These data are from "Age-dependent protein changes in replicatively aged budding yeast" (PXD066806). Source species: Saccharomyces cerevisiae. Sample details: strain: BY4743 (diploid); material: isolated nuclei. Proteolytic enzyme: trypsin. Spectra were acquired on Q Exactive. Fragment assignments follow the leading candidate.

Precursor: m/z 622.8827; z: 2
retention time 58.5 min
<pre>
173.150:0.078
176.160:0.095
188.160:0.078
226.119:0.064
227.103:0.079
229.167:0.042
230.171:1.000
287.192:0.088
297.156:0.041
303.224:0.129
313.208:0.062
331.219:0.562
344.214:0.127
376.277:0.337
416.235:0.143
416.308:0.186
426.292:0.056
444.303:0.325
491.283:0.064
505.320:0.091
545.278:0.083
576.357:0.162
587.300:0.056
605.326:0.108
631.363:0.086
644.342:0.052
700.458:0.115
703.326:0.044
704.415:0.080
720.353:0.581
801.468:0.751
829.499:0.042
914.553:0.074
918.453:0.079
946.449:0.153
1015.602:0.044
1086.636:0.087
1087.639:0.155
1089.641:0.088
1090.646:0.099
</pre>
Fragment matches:
  376.277 y1+
  505.320 y2+
  576.357 y3+
  704.415 y4+
  801.468 y5+
  914.553 y6+
  331.219 b1+
  444.303 b2+
  426.292 b2-H2O+
  303.224 a1+
  416.308 a2+
  226.119 internal PQ
  297.156 internal PQA
  230.171 intact tag
Possible identities:
1. (+229.16)-TIPQAEK(+229.16) - 0.99
Explained intensity: 59%
Bonds covered: 6 of 6
Neutral mass: 1243.751 Da